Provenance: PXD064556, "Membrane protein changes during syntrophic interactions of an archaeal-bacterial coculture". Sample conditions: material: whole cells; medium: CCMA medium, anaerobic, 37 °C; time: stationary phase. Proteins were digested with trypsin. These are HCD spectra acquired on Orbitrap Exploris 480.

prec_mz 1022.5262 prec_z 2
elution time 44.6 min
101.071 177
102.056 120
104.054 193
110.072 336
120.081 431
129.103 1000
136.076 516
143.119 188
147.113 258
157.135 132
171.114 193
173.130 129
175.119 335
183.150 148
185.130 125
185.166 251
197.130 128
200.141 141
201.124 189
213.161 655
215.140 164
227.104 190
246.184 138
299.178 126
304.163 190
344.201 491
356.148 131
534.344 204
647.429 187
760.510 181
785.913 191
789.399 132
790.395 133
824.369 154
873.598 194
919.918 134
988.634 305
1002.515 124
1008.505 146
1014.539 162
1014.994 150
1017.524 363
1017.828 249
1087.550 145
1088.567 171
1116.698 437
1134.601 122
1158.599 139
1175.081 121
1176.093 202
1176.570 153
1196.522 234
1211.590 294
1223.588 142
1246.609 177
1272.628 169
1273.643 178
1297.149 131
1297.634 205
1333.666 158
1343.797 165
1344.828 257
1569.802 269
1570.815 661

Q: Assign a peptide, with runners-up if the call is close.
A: IVMMPSINAANLALWDER, 99%

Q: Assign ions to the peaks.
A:
b2: 213.161
b3: 344.201
y1: 175.119
y14: 1569.802
a2: 185.166
immonium M: 104.054
y2: 304.163
y11: 1272.628
y9: 1087.550
y10: 1158.599
y6 13C: 790.395
y6: 789.399
immonium E: 102.056

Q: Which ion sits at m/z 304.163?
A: The ion y2 gives the peak at m/z 304.163; it corresponds to the last 2 residues (ER), charge 1+.

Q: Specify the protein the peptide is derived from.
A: Glycosyl transferase, group 1/2 family protein (DVU_2993, Q726W3, Nitratidesulfovibrio vulgaris), residues 594 to 611.

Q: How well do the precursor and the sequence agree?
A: Calculated m/z 1022.5214 implies an error of +4.7 ppm.

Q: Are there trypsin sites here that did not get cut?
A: Zero missed sites.